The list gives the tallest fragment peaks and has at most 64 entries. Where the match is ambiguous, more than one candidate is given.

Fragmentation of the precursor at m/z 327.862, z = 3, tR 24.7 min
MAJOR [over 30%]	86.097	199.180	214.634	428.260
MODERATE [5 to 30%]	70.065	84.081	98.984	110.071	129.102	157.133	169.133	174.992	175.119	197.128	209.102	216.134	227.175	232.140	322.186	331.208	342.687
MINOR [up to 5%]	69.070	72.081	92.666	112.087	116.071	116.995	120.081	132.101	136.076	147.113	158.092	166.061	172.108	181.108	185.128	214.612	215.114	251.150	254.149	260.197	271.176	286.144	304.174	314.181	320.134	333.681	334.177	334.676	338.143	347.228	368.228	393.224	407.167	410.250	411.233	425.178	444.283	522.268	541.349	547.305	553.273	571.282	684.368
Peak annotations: 132.101 -> y1+ +L | 260.197 -> y2+ +K | 347.228 -> y3+ +S | 547.305 -> y5+ +AE | 684.368 -> y6+ +H | 342.687 -> y6++ | 185.128 -> b2+ +IA | 333.681 -> y6-H2O++ | 334.177 -> y6-NH3++ | 157.133 -> a2+ | 322.186 -> parent-NH3+++ | 320.134 -> int HAE-H2O | 338.143 -> int HAE | 393.224 -> int AIHA | 425.178 -> int HAES | 84.081 -> imm(K-NH3) | 86.097 -> imm(L/I) | 110.071 -> imm(H)
Top hit: IAIHAESKL (likely)
Precursor neutral mass: 980.564 Da

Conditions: The biological material was derived from Homo sapiens. Salivary proteins methanol/chloroform precipitated, FASP trypsin digestion, C18 desalting; nanoLC C18 (60 min 6-40% acetonitrile gradient) on Q Exactive Orbitrap, top-10 data-dependent acquisition, positive mode. Proteins were cut into peptides with trypsin. The instrument in this experiment was Q Exactive; ions were fragmented by HCD.